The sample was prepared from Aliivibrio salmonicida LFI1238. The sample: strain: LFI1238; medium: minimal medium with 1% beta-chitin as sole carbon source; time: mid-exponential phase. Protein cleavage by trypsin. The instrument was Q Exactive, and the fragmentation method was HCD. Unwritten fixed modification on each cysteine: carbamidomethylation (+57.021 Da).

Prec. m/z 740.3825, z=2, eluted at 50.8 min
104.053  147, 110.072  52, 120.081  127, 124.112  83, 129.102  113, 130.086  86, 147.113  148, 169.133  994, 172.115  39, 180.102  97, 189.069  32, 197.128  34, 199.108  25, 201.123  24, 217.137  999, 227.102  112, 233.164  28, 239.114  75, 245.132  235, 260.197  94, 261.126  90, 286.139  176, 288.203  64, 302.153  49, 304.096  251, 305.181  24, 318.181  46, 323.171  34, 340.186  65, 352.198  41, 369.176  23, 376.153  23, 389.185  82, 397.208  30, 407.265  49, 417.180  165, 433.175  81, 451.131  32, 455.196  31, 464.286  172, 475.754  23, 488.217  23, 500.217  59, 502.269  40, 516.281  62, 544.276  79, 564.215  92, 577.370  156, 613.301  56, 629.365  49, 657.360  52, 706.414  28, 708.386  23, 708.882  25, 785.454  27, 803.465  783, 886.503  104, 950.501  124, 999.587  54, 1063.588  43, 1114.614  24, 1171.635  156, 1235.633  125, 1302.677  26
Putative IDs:
1. IMGDLM(ox)PELGFLK	almost certain, 99%
Molecular formula: C67H110N14O19S2; Monoisotopic mass: 1478.7513 Da; Intensity explained: 73%; Bond coverage: 11 of 12; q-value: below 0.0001; Species: Aliivibrio salmonicida; Observed mass: 1478.750 Da
Fragment matches: immonium M at 104.053, immonium F at 120.081, y1-H2O at 129.102, y1-NH3 at 130.086, y1 at 147.113, internal-MG at 189.069, internal-PE-CO at 199.108, a2 at 217.137, internal-PE at 227.102, b2 at 245.132, y2 at 260.197, internal-LM(ox) at 261.126, internal-GDL at 286.139, b3 at 302.153, internal-MGD at 304.096, internal-LGF at 318.181, internal-PEL at 340.186, internal-DLM(ox) at 376.153, a4 at 389.185, internal-PELG at 397.208, y3 at 407.265, b4 at 417.180, internal-GDLM(ox) at 433.175, y4 at 464.286, y8++ at 475.754, internal-PELGF at 544.276, y5 at 577.370, b6-CH4SO at 613.301, internal-PELGFL at 657.360, y6 at 706.414, p-CH4SO++ at 708.386, p-CH4SO++ 13C at 708.882, y7-H2O at 785.454, y7 at 803.465, y8-CH4SO at 886.503, y8 at 950.501, y9-CH4SO at 999.587, y9 at 1063.588, y10-CH4SO at 1114.614, y11-CH4SO at 1171.635, y11 at 1235.633, y12-CH4SO at 1302.677